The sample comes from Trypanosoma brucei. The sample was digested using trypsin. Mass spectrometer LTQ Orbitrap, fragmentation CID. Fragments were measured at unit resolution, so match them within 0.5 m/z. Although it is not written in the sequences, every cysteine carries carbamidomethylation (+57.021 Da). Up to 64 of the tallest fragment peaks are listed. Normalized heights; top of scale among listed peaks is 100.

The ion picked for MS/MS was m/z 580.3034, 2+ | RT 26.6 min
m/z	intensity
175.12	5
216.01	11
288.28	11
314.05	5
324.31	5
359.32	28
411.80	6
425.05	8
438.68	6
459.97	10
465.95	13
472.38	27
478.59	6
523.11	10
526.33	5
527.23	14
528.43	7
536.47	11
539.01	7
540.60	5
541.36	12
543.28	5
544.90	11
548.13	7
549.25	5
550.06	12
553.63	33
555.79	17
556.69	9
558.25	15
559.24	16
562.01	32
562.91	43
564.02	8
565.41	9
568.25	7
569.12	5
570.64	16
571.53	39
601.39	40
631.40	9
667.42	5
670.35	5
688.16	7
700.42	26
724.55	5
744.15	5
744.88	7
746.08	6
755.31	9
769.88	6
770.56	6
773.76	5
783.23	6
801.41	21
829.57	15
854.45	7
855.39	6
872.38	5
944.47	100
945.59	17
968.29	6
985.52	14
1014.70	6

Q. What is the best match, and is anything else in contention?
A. SQDEVEIAIR (0.99)

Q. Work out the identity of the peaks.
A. 175.12 y(1)+ +R, 288.28 y(2)+ +I, 359.32 y(3)+ +A, 472.38 y(4)+ +I, 601.39 y(5)+ +E, 700.42 y(6)+ +V, 829.57 y(7)+ +E, 944.47 y(8)+ +D, 216.01 b(2)+ +SQ, 559.24 b(5)+ +DEV, 801.41 b(7)+ +EI, 872.38 b(8)+ +A, 985.52 b(9)+ +I, 314.05 b(3)-NH3+, 670.35 b(6)-H2O+, 854.45 b(8)-H2O+, 571.53 precursor-H2O++, 945.59 y(8)+ M+1